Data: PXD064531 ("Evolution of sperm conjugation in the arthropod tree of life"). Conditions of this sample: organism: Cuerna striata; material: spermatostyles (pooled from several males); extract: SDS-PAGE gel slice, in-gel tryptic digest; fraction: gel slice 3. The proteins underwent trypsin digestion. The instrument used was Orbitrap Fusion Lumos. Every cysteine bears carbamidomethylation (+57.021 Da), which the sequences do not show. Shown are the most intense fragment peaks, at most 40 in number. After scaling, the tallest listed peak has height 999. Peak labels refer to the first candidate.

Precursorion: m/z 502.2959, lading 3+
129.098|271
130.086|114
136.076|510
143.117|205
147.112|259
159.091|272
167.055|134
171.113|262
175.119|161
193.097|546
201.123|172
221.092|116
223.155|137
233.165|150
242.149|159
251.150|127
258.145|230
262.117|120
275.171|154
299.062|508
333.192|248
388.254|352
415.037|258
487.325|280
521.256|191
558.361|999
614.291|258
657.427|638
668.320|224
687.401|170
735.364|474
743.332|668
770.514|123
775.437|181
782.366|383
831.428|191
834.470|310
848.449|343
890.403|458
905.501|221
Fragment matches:
- 147.112: y1+ +K
- 275.171: y2+ +Q
- 388.254: y3+ +L
- 487.325: y4+ +V
- 558.361: y5+ +A
- 657.427: y6+ +V
- 770.514: y7+ +L
- 735.364: b6+
- 848.449: b7+ +L
- 130.086: y1-NH3+
- 258.145: y2-NH3+
- 831.428: b7-NH3+
- 143.117: int(VA-CO)
- 171.113: int(VA)
- 242.149: int(QL)
- 136.076: immonium Y
ID: YKVESQLVAVLQK [confident]
Modified residues: none
Formula: C69H117N17O20
Theoretical neutral mass: 1503.8661 Da
Explained intensity: 46%
Backbone bonds with an ion: 7 of 12
Neutral mass: 1503.866 Da